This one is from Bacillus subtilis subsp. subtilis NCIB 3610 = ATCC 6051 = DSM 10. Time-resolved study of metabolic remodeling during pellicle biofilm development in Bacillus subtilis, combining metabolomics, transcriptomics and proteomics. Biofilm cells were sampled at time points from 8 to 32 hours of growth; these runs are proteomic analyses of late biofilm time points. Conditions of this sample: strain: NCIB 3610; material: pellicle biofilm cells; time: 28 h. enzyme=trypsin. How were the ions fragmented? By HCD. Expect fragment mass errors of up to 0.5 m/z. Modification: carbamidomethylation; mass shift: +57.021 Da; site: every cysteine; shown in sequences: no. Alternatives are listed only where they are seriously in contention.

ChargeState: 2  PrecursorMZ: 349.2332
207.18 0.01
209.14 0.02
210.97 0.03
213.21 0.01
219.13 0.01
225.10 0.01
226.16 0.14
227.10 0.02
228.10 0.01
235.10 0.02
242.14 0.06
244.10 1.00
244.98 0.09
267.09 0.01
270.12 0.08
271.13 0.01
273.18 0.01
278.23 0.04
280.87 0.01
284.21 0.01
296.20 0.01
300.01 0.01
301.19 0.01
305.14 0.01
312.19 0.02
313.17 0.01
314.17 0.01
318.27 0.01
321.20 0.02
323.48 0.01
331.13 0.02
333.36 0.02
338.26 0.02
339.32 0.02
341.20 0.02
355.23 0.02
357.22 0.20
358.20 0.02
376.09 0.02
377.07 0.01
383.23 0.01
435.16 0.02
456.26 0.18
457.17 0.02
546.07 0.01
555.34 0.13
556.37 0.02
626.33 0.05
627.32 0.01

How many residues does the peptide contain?
A total of 7 residues.

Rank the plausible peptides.
AAVVIPK
ID confidence: confident, 98%

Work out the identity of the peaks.
| m/z | ion |
|---|---|
| 244.10 | y2 |
| 357.22 | y3 |
| 456.26 | y4 |
| 555.34 | y5 |
| 278.23 | y5 2+ |
| 626.33 | y6 |
| 242.14 | b3 |
| 226.16 | y2-H2O |
| 339.32 | y3-H2O |
| 358.20 | y3 isotope |
| 457.17 | y4 isotope |
| 556.37 | y5 isotope |
| 627.32 | y6 isotope |

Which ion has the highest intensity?
The ion at m/z 244.10 is y2, corresponding to the last 2 residues (PK), charge 1+.

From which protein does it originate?
tRNA nuclease WapA (wapA, Q07833), residues 1569 to 1575.